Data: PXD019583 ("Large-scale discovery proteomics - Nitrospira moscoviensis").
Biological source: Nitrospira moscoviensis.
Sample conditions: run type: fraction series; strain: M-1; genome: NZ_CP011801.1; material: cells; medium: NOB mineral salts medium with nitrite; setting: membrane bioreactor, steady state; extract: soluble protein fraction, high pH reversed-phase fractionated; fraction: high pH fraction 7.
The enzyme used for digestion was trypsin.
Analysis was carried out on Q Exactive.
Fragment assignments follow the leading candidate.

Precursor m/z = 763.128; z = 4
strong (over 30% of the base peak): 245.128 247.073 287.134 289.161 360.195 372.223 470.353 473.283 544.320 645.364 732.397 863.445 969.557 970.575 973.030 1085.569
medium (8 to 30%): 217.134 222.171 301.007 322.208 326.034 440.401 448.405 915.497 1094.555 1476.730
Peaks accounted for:
ion	m/z
y3 +GGR	289.161
y4 +A	360.195
y5 +I	473.283
y6 +A	544.320
y7 +T	645.364
y8 +S	732.397
y9 +M	863.445
b3 +TAN	287.134
y22-H2O 2+	1085.569
internal PF-CO	217.134
internal PF	245.128
internal MD	247.073
Leading candidate: TANIMDTDPFAVLDREGVGALMSTAIAGGR
Est. probability: 90%
Formula: C129H213N37O44S2 | Theoretical neutral mass: 3048.5009 Da | Share of listed intensity explained: 62% | Bonds covered: 8 of 29 | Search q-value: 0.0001 | Species: Nitrospira moscoviensis | Precursor neutral mass: 3048.483 Da